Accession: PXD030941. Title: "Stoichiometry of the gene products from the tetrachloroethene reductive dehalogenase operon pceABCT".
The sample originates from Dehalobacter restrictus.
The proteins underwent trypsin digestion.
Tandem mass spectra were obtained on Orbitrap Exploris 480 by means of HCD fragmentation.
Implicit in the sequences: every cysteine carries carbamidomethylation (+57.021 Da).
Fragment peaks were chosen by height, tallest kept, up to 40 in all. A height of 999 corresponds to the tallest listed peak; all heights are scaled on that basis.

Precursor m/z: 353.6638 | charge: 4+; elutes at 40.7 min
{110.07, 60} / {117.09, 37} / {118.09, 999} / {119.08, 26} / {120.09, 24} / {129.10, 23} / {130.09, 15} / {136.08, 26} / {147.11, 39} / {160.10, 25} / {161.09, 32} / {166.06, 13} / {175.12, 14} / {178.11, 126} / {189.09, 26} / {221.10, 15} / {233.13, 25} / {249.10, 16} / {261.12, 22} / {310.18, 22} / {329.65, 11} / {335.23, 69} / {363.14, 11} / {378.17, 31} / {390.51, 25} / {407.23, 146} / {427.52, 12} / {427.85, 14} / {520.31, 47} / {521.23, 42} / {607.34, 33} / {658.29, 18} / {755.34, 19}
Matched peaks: 110.07 imm(H), 136.08 imm(Y), 175.12 y1, 329.65 y4(2+), 378.17 y5(2+), 390.51 y8(3+), 521.23 y3, 658.29 y4, 755.34 y5
Peptide: LEHNYPHCWR, probability 90%
Precursor error: +0.7 ppm
Explained intensity: 12%
Bond coverage: 5 of 9
Protein: Isoleucine--tRNA ligase (ileS, A0A857DG91)
Taxon: Dehalobacter restrictus
Measured neutral mass: 1410.626 Da
Order taken from the database: L1-E2, H3-Y5, C8-W9